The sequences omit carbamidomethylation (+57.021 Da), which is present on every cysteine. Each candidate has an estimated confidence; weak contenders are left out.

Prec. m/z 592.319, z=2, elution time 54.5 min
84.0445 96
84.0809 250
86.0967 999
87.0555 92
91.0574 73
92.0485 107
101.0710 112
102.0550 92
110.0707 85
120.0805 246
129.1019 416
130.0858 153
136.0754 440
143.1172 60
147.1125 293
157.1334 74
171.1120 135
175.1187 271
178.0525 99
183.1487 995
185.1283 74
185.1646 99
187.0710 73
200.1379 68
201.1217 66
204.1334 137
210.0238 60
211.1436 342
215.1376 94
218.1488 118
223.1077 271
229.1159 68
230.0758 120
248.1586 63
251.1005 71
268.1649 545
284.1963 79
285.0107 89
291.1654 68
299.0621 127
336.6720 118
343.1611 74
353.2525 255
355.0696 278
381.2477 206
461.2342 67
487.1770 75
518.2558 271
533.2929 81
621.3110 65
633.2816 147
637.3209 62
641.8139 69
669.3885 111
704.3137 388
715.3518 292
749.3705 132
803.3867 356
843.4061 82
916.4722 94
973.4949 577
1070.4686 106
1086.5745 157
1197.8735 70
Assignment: PLGLVADGNEAK
P(correct): 99%
Mods: none
Chemical formula: C51H86N14O18
Theoretical neutral mass: 1182.6245 Da
Cleavages seen: 10 of 11
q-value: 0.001
Neutral mass: 1182.623 Da
Cleavage: one end was not made by the enzyme
Assignments:
m/z 147.11: y1
m/z 218.15: y2
m/z 461.23: y4
m/z 518.26: y5
m/z 633.28: y6
m/z 704.31: y7
m/z 803.39: y8
m/z 916.47: y9
m/z 973.49: y10
m/z 1086.57: y11
m/z 211.14: b2
m/z 268.16: b3
m/z 381.25: b4
m/z 129.10: y1-H2O
m/z 130.09: y1-NH3
m/z 200.14: y2-H2O
m/z 201.12: y2-NH3
m/z 183.15: a2
m/z 353.25: a4
m/z 143.12: LG-CO internal
m/z 171.11: LG internal
m/z 187.07: AD internal
m/z 284.20: LGL internal
m/z 343.16: VADG internal
m/z 84.04: immonium E-H2O
m/z 84.08: immonium K-NH3
m/z 86.10: immonium L/I
m/z 87.06: immonium N
m/z 102.06: immonium E

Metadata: Proteins were proteolysed with trypsin. The peptide ions were fragmented by HCD; the mass spectrometer was Q Exactive.